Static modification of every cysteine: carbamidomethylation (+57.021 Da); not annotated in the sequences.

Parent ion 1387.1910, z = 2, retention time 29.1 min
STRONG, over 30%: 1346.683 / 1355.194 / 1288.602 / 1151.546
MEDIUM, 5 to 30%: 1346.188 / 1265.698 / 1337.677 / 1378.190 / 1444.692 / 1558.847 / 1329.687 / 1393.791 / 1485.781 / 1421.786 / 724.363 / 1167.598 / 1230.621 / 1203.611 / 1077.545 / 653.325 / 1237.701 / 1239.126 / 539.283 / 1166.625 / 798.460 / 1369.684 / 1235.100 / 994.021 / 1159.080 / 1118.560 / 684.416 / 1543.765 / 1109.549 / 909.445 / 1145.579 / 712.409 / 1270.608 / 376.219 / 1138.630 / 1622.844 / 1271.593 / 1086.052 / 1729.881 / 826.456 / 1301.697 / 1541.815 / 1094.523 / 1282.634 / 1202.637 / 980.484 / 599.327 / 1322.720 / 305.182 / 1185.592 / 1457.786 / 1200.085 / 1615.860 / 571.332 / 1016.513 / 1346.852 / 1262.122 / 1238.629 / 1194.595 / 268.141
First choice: QRGGSIINM(ox)ASVVGVHGNAGQANYAASK
Confidence in the match: 0.99
Other contenders: none in contention
Mods: oxidation on M9; Mass error: -1.8 ppm; Cleavages seen: 17 of 27; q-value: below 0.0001; From protein: 3-oxoacyl-[acyl-carrier-protein] reductase (fabG, A0A0H5BA35); Neutral mass: 2772.367 Da
Matched peaks:
b2-NH3	268.141
y3	305.182
y4	376.219
y5	539.283
a6	571.332
b6	599.327
y6	653.325
a7	684.416
b7	712.409
y7	724.363
a8	798.460
b8	826.456
y9	909.445
y10	980.484
b21-H2O^2	1016.513
y11	1094.523
b23-NH3^2	1109.549
y12	1151.546
b12-CH4SO	1166.625
a12	1202.637
b12	1230.621
b25^2	1235.100
b26-NH3^2	1262.122
b13-CH4SO	1265.698
b26^2	1270.608
y13	1288.602
a13	1301.697
b14-CH4SO	1322.720
b13	1329.687
precursor-CH4SO^2	1355.194
b14-NH3	1369.684
precursor-H2O^2	1378.190
b15-CH4SO	1421.786
y15	1444.692
a15	1457.786
b15	1485.781
y16	1543.765
b16-CH4SO	1558.847
b17-CH4SO	1615.860
b16	1622.844
y18	1729.881

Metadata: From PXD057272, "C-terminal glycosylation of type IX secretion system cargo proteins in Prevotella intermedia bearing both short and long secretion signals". Origin (species): Prevotella intermedia ATCC 25611 = DSM 20706. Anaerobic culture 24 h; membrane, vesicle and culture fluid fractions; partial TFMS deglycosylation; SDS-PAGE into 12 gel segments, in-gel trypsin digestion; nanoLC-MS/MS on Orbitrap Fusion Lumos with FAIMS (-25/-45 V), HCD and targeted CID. Sample details: strain: ATCC 25611; medium: brain-heart infusion and tryptic soy broth with hemin, vitamin K and cysteine; time: 24 h growth. Enzyme used for proteolysis: trypsin. Acquired on Orbitrap Fusion Lumos.